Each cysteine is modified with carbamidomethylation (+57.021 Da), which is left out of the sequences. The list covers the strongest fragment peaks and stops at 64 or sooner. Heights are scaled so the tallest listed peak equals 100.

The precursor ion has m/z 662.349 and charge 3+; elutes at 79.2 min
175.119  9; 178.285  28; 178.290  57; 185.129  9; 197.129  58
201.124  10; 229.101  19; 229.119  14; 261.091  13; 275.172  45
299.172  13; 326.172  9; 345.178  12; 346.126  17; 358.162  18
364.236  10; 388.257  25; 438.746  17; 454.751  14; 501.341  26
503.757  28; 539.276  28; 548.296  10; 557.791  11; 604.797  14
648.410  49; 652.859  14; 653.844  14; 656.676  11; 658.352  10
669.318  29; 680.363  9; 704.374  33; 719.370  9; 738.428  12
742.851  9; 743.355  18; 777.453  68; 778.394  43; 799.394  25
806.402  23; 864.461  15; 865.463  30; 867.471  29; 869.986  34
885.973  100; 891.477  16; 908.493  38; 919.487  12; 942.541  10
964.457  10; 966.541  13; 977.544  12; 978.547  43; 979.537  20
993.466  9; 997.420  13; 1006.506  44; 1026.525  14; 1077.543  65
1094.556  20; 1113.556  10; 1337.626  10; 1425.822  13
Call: no peptide assigned
Neutral mass: 1984.025 Da

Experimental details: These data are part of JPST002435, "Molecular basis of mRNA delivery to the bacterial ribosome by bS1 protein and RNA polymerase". The sample analysed here came from Escherichia coli. Experimental condition: fraction: peptide SEC fraction 8. Proteins were proteolysed with trypsin. Instrument and fragmentation method: Orbitrap Fusion Lumos, HCD.